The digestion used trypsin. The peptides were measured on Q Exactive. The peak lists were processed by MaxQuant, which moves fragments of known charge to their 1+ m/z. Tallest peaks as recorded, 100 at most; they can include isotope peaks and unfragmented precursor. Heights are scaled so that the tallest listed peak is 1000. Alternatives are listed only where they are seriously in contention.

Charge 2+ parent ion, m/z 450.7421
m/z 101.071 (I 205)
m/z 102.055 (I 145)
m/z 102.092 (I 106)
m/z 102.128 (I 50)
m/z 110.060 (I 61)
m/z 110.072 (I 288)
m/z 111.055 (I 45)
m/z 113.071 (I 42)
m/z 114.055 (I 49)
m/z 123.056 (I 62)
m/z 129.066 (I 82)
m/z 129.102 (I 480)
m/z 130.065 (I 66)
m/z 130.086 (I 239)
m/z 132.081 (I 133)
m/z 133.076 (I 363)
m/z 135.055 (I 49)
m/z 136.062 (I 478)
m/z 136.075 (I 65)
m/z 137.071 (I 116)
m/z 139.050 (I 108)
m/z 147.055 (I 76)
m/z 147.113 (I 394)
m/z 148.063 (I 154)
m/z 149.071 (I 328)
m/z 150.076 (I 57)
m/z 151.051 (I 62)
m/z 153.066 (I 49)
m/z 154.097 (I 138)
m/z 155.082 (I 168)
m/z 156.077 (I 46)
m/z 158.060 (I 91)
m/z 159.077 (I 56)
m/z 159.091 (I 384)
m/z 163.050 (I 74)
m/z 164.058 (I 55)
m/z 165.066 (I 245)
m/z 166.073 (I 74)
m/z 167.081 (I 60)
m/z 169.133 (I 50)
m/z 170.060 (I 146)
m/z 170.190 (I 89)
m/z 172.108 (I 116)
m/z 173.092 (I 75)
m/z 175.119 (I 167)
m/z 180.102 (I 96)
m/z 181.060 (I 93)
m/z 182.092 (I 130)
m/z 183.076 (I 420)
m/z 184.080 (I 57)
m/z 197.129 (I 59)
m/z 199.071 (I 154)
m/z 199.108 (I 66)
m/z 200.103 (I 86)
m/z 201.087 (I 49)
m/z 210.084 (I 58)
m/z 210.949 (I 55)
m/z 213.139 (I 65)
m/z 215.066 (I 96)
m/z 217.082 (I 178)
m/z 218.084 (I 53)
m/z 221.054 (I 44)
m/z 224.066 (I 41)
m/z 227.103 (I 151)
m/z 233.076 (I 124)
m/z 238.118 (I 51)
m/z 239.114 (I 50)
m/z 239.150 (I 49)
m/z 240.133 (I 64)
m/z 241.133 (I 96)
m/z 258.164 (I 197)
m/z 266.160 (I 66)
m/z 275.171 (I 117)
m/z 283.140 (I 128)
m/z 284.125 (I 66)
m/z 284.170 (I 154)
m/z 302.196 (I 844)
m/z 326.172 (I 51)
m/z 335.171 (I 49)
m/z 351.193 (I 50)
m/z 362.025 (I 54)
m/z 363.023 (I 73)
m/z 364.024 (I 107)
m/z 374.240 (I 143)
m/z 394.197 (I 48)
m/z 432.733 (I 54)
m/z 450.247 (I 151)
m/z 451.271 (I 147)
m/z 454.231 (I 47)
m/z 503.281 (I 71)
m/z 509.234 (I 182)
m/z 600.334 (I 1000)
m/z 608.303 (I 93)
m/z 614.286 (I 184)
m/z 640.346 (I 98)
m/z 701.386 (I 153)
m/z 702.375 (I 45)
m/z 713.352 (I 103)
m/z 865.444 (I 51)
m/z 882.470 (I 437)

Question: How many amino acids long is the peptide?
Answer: The peptide is 8 residues long.

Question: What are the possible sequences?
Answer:
1. QATPEVQK: near certain, 99%

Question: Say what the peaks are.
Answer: 147.11 -> y1 +K, 275.17 -> y2 +Q, 374.24 -> y3 +V, 503.28 -> y4 +E, 600.33 -> y5 +P, 701.39 -> y6 +T, 351.19 -> y6^2, 200.10 -> b2 +QA, 129.10 -> y1-H2O, 130.09 -> y1-NH3, 182.09 -> b2-H2O, 183.08 -> b2-NH3, 283.14 -> b3-H2O, 284.13 -> b3-NH3, 509.23 -> b5-H2O, 608.30 -> b6-H2O, 101.07 -> a1, 172.11 -> a2, 326.17 -> internal-PEV, 454.23 -> internal-PEVQ, 102.06 -> immonium E, 184.08 -> b2-NH3 M+1

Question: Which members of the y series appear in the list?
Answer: y1, y2, y3, y4, y5 and y6.